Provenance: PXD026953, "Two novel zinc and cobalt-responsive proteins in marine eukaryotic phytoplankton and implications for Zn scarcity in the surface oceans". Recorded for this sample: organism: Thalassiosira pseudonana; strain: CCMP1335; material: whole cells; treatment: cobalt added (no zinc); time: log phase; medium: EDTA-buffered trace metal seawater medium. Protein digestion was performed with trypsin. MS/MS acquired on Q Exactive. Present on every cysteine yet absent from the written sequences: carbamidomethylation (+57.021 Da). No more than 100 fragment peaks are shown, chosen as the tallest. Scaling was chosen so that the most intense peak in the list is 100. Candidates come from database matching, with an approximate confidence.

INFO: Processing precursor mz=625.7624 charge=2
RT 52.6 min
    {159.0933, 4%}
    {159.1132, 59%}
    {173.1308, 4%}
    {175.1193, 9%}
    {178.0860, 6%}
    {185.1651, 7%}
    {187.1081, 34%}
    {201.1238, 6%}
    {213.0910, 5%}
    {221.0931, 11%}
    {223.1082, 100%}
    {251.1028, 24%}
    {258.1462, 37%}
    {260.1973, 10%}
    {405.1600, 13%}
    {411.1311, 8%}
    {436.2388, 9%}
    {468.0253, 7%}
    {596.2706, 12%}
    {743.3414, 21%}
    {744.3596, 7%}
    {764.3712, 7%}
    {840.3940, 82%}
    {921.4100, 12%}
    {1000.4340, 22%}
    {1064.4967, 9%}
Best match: SYCPFCTSTK, 99%
Mods: only the fixed ones; Formula: C53H79N13O18S2; Theoretical neutral mass: 1249.5107 Da; Precursor mass error: -0.4 ppm; Share of listed intensity explained: 55%; Bond coverage: 5 of 9; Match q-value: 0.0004
Ions assigned:
436.24	y4
596.27	y5
743.34	y6
840.39	y7
1000.43	y8
251.10	b2
411.13	b3
223.11	a2
405.16	int. CPF